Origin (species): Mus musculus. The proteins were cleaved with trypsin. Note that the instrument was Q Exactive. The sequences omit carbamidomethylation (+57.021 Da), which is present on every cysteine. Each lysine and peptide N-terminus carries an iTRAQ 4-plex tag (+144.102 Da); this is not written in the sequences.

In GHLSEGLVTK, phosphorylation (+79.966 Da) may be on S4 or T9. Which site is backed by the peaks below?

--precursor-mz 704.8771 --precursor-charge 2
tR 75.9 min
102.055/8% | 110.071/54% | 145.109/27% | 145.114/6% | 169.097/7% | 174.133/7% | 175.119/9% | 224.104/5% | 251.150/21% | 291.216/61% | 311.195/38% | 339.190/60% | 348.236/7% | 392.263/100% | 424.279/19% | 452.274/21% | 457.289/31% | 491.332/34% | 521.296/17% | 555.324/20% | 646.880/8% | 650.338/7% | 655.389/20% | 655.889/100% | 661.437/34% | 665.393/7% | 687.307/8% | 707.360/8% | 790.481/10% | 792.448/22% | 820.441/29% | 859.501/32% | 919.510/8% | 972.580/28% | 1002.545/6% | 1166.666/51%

Localization to S4 is in line with y2 at 392.263, y3 at 491.332 and y5 at 661.437; localization to T9 is not. GHLS[Phospho]EGLVTK, modified at S4.

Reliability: almost certain, 99%
Assigned peaks: parent-H3PO4++ 655.889 | y2 392.263 | y1 291.216 | b2 339.190 | Imm-H 110.071 | a2 311.195 | y5 661.437 | y3 491.332 | y7-H3PO4 859.501 | b7-H3PO4 820.441 | y8-H3PO4 972.580 | cleaved tag 145.109 | internal HL 251.150 | b3 452.274 | y9-H3PO4++ 555.324 | a3 424.279 | b4-H3PO4 521.296 | y6 790.481 | Imm-E 102.055 | b8-H3PO4 919.510 | b6-H3PO4 707.360 | b5-H3PO4 650.338 | a1 174.133